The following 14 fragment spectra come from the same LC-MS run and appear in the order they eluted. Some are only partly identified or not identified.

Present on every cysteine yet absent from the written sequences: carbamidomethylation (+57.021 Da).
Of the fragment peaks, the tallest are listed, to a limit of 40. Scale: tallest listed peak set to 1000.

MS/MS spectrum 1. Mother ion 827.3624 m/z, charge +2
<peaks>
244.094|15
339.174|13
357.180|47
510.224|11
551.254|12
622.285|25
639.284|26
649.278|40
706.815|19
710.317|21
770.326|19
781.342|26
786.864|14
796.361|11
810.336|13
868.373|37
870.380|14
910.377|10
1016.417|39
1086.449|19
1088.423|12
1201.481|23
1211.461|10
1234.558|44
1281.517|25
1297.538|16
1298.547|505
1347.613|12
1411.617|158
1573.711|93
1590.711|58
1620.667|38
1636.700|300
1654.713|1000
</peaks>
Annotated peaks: 510.224 y4+, 781.342 y7+, 868.373 y8+, 1086.449 y10+, 1297.538 y12+, 649.278 y12++, 244.094 b2+, 357.180 b3+, 551.254 b5-NH3+, 622.285 b6-NH3+
Leading candidate: QDLPNAM(+15.99)SAAEM(+15.99)TDK (probable, 90%)

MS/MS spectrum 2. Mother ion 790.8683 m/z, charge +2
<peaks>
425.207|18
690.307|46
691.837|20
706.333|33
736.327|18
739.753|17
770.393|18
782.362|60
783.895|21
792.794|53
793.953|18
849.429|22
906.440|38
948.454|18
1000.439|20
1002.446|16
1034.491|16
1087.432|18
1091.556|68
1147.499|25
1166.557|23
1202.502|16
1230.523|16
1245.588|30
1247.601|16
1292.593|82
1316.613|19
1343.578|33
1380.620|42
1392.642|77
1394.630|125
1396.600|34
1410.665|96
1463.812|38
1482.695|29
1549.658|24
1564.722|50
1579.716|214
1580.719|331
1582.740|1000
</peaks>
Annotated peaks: 736.327 y6+, 849.429 y7+, 425.207 y7++, 906.440 y8+, 1034.491 y9+, 1394.630 y13+, 782.362 precursor-NH3++, 1580.719 precursor+
Leading candidate: SVTGDSQGIDEVM(+15.99)AR (probable, 90%)

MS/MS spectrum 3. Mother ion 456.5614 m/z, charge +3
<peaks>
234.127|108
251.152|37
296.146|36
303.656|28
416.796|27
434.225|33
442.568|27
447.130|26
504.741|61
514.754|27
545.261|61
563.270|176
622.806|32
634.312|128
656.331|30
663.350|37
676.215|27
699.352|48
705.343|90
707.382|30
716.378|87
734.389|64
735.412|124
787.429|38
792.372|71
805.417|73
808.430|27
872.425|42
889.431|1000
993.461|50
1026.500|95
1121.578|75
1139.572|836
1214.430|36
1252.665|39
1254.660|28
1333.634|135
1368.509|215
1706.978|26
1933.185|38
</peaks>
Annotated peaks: 434.225 y4+, 563.270 y5+, 634.312 y6+, 705.343 y7+, 792.372 y8+, 889.431 y9+, 1026.500 y10+, 1139.572 y11+, 1252.665 y12+, 663.350 b6+, 734.389 b7+, 805.417 b8+, 545.261 y5-H2O+, 504.741 y10-H2O++, 1121.578 y11-H2O+, 716.378 b7-H2O+, 787.429 b8-H2O+, 251.152 int. LH
Leading candidate: DLLHPSAAEEASK (probable, 90%)

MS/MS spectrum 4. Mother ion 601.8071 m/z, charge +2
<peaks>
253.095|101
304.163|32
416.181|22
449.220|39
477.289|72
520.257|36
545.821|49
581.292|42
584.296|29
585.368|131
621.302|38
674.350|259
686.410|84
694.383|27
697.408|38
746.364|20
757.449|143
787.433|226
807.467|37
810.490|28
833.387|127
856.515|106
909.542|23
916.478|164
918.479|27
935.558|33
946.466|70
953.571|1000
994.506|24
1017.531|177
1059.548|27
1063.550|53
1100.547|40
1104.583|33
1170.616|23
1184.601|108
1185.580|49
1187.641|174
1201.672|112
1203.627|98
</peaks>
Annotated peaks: 304.163 y2+, 674.350 y6+, 787.433 y7+, 916.478 y8+, 1017.531 y9+, 416.181 b4+
Leading candidate: NATELAALDER (confident, 99%)

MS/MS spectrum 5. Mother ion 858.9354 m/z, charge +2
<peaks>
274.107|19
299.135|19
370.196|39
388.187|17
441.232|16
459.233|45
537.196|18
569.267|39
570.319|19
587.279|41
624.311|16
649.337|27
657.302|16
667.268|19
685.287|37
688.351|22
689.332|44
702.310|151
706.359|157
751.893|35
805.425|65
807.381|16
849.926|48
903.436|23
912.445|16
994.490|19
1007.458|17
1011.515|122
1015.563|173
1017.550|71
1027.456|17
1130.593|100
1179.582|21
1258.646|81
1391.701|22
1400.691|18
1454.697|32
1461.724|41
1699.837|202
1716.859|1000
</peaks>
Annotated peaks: 649.337 y5+, 706.359 y6+, 805.425 y7+, 1015.563 y9+, 1130.593 y10+, 1258.646 y11+, 388.187 b4+, 587.279 b6+, 702.310 b7+, 912.445 b9+, 1011.515 b10+, 688.351 y6-H2O+, 689.332 y6-NH3+, 299.135 b3-H2O+, 569.267 b6-H2O+, 685.287 b7-NH3+, 994.490 b10-NH3+, 1179.582 b12-NH3+, 849.926 precursor-H2O++, 1716.859 precursor+
Leading candidate: TNTAAQDPLVGQCITK (probable, 90%)

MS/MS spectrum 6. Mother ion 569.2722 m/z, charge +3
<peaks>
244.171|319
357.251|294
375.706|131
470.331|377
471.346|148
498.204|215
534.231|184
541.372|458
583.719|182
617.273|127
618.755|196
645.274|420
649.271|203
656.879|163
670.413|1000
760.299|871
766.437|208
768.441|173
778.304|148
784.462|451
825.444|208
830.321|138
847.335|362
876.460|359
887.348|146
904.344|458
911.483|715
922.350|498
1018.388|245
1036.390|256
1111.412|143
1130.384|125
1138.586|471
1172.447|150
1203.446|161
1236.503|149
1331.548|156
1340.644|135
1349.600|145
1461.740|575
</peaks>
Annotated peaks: 357.251 y3+, 470.331 y4+, 541.372 y5+, 670.413 y6+, 784.462 y7+, 1461.740 y13+, 778.304 b6+, 922.350 b8+, 1036.390 b9+, 766.437 y7-H2O+, 911.483 y9-NH3+, 498.204 b4-H2O+, 645.274 b5-H2O+, 760.299 b6-H2O+, 847.335 b7-H2O+, 904.344 b8-H2O+, 1018.388 b9-H2O+, 1331.548 b12-H2O+, 534.231 int. DDRF
Leading candidate: EDDRFDSGNEALLPK (confident, 99%)

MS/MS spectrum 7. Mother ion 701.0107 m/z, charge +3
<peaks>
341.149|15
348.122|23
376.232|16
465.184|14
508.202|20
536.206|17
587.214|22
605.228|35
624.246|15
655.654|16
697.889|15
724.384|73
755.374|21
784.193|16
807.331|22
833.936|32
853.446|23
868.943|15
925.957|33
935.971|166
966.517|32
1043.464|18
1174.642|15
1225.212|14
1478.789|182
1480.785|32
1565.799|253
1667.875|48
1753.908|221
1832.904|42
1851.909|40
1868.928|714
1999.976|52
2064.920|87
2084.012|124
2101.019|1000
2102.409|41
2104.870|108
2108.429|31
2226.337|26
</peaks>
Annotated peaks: 853.446 y7+, 966.517 y8+, 1478.789 y13+, 1565.799 y14+, 833.936 y15++, 1753.908 y16+, 1868.928 y17+, 1999.976 y18+, 348.122 b3+, 536.206 b5+, 807.331 b8+, 868.943 y16-NH3++, 1851.909 y17-NH3+, 925.957 y17-H2O++, 605.228 b6-H2O+, 2101.019 precursor+
Leading candidate: TMDSTSPSAEKLEFTTVTR (confident, 99%)

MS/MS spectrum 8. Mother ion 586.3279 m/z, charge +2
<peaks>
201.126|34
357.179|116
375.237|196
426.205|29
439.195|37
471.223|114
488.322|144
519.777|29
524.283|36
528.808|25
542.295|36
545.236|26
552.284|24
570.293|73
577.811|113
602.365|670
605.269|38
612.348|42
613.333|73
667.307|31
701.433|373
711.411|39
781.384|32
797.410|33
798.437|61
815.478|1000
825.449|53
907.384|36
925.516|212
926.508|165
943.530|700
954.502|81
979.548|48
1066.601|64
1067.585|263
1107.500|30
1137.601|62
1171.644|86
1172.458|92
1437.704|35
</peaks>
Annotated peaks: 375.237 y3+, 488.322 y4+, 602.365 y5+, 701.433 y6+, 815.478 y7+, 943.530 y8+, 528.808 y9++, 357.179 b3+, 471.223 b4+, 570.293 b5+, 925.516 y8-H2O+, 926.508 y8-NH3+, 552.284 b5-H2O+, 667.307 b6-NH3+, 201.126 a2+, 542.295 a5+, 577.811 precursor-NH3++, 1171.644 precursor+
Leading candidate: DLQNVNISLR (confident, 99%)

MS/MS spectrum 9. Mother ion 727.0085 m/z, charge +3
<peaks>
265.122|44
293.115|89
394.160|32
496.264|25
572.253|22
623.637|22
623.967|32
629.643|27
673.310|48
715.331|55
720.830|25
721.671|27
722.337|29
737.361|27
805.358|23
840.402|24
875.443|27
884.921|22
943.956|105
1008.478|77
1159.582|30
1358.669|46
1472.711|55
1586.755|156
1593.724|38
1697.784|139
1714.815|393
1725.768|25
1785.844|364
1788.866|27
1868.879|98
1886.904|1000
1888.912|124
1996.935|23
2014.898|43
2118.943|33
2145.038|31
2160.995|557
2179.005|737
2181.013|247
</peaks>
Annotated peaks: 496.264 y4+, 875.443 y7+, 1159.582 y9+, 1358.669 y12+, 1472.711 y13+, 1586.755 y14+, 1714.815 y15+, 1785.844 y16+, 1886.904 y17+, 943.956 y17++, 1008.478 y18++, 293.115 b2+, 394.160 b3+, 1697.784 y15-NH3+, 884.921 y16-NH3++, 1868.879 y17-H2O+, 2014.898 b18-H2O+, 265.122 a2+, 2179.005 precursor+
Leading candidate: YETAQNNGAAHFLEHMAFK (confident, 99%)

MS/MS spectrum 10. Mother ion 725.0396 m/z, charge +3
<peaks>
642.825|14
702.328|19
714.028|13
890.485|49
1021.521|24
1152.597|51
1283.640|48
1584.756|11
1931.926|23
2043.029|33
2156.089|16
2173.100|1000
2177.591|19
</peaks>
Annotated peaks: 890.485 y8+, 1021.521 y9+, 1931.926 y17+, 702.328 b6+, 1152.597 b10+, 1283.640 b11+, 2173.100 precursor+
Leading candidate: KLSEEDISHIMPTQGFNVK (possible, 60%)

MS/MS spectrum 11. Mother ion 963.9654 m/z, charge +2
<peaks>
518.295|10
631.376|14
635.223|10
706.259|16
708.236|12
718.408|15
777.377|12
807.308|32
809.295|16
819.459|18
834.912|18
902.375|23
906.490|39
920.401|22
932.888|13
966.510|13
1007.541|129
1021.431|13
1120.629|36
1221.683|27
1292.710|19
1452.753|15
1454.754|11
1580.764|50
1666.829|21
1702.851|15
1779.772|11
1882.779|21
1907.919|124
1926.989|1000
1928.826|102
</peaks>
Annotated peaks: 518.295 y4+, 631.376 y5+, 718.408 y6+, 819.459 y7+, 906.490 y8+, 1007.541 y9+, 1120.629 y10+, 1221.683 y11+, 1292.710 y12+, 1452.753 y13+, 1666.829 y15+, 635.223 b5+, 706.259 b6+, 807.308 b7+, 920.401 b8+, 1021.431 b9+, 902.375 b8-H2O+
Leading candidate: MEVDCATITSTSLETLR (confident, 99%)

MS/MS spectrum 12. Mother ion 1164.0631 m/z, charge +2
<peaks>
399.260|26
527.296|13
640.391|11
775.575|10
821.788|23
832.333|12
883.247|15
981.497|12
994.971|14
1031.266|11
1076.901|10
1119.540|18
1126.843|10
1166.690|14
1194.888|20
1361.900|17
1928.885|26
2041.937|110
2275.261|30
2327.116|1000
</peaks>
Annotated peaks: 399.260 y4+, 640.391 y6+, 1928.885 b17+, 2041.937 b18+, 1119.540 b20++, 2327.116 precursor+
Leading candidate: RPTGNEEEDQDSVTEIQLPVA (possible, 60%)

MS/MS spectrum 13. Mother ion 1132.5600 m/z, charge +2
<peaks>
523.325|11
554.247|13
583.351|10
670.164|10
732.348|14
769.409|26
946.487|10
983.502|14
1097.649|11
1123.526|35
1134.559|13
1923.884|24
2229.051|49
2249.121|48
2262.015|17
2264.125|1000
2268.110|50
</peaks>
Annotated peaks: 732.348 y6+, 946.487 y8+, 1923.884 y17+, 523.325 b5-H2O+
Leading candidate: QIVSINDEGTNFTLDEEALR (possible, 60%)

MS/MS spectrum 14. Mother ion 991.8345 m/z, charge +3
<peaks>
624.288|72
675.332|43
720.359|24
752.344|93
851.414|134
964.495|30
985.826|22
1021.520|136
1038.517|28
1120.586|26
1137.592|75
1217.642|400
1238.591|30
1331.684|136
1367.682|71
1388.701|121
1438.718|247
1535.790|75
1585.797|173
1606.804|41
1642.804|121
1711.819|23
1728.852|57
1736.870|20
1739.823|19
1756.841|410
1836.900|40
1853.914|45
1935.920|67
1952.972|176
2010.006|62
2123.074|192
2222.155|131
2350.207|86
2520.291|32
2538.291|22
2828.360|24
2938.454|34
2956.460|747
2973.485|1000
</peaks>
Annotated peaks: 624.288 y6+, 752.344 y7+, 851.414 y8+, 964.495 y9+, 1021.520 y10+, 1120.586 y11+, 1217.642 y12+, 1331.684 y13+, 1388.701 y14+, 1535.790 y15+, 1606.804 y16+, 1836.900 y18+, 1038.517 b9+, 1137.592 b10+, 1367.682 b12+, 1438.718 b13+, 1585.797 b14+, 1642.804 b15+, 1756.841 b16+, 1853.914 b17+, 1952.972 b18+, 2010.006 b19+, 2123.074 b20+, 2222.155 b21+, 2350.207 b22+, 2538.291 b24+, 675.332 b12-H2O++, 1739.823 b16-NH3+, 1935.920 b18-NH3+, 2520.291 b24-H2O+, 1728.852 a16+, 985.826 precursor-H2O+++, 2973.485 precursor+
Leading candidate: NNVLHQNFAVTEAFGNPVGIVQSTSSDK (confident, 99%)

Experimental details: Taxon: Phytophthora nicotianae. Sample details: material: zoospore flagella membrane fraction; time: zoospore stage; medium: V8 liquid medium, then 2% water agar for 7 days, zoospores released in water; extract: membrane-enriched (Mem-PER), SDS-PAGE gel band in-gel tryptic digest. Proteins were subjected to digestion with trypsin. Acquired on timsTOF Pro.